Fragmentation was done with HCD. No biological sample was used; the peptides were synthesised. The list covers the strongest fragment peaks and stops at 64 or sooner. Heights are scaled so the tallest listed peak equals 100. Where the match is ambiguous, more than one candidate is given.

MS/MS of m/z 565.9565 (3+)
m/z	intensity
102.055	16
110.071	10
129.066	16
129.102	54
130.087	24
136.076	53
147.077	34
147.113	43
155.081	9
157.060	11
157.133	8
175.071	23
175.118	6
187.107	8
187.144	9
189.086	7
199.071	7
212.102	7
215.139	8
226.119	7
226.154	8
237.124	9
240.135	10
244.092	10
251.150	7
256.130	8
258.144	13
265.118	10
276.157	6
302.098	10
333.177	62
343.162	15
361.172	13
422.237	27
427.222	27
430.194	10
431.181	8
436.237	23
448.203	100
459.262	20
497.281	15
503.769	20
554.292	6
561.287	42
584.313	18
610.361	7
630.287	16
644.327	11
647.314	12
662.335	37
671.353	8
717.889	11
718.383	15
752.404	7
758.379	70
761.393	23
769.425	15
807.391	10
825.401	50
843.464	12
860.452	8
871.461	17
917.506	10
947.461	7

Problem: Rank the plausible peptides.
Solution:
  SSSPRDKIYTIDGEK, 99%

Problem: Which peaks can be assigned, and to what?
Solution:
ion	m/z
immonium E	102.06
y1-H2O+	129.10
y1-NH3+	130.09
immonium Y	136.08
a2+	147.08
y1+	147.11
b2-H2O+	157.06
b2+	175.07
TI-CO internal	187.14
TI internal	215.14
YT-CO internal	237.12
b3-H2O+	244.09
y2-H2O+	258.14
YT internal	265.12
y2+	276.16
DGE internal	302.10
y3+	333.18
y4-H2O+	430.19
y4-NH3+	431.18
b8++	436.24
y4+	448.20
PRDK internal	497.28
y5+	561.29
b6+	630.29
y6-H2O+	644.33
y6+	662.34
y12++	717.89
y13-H2O++	752.40
b7+	758.38
y13++	761.39
y7-H2O+	807.39
y7+	825.40
a8+	843.46
b8+	871.46

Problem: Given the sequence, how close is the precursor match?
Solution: The theoretical value, m/z 565.9565, yields a relative error of +0.1 ppm.

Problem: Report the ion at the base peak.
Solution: m/z 448.203 is labelled y4+, which refers to the last 4 residues (DGEK), charge 1+.

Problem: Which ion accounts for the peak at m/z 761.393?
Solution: At m/z 761.393 the ion is y13++, which denotes the last 13 residues (SPRDKIYTIDGEK), charge 2+.

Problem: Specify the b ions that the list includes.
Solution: b2, b6, b7 and b8.